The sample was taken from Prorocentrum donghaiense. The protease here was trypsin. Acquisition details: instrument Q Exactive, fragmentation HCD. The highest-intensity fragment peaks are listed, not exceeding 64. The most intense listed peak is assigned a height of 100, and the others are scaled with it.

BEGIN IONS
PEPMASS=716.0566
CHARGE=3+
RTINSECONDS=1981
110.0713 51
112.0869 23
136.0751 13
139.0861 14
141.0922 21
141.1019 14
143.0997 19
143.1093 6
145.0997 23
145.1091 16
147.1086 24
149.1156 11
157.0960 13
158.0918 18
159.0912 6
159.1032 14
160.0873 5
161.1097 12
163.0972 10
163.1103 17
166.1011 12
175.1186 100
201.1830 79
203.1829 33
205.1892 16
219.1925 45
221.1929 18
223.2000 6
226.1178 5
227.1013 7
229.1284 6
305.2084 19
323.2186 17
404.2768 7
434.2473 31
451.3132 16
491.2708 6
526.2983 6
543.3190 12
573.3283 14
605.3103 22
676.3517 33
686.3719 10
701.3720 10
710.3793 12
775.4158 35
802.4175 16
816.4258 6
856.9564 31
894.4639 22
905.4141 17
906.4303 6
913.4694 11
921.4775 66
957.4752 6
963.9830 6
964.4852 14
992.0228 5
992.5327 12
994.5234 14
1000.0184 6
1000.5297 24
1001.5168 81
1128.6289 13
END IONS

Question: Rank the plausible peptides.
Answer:
1. [+304.2054]-EGNAVTLRPEMTPSLAR, 0.99

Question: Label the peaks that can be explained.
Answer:
175.1186 y1
543.3190 y5
1001.5168 y9
856.9564 y16++
434.2473 b1
491.2708 b2
605.3103 b3
676.3517 b4
775.4158 b5
573.3283 b8++
686.3719 b10++
802.4175 b12++
894.4639 b14++
158.0918 y1-NH3
229.1284 y2-NH3
526.2983 y5-NH3
1128.6289 b8-NH3
710.3793 p-NH3+++
112.0869 imm. R-NH3
305.2084 cleaved tag

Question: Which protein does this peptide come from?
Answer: histidine--tRNA ligase (PCOR1329_LOCUS71462, A0ABN9X0T0, Prorocentrum cordatum), residues 204 to 220.

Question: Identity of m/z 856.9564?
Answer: m/z 856.9564 is labelled y16++, which refers to the last 16 residues (GNAVTLRPEMTPSLAR), charge 2+.

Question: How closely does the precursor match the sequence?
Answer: Calculated m/z: 716.0579; error: -1.8 ppm.

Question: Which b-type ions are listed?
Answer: b1, b2, b3, b4, b5, b8, b10, b12 and b14.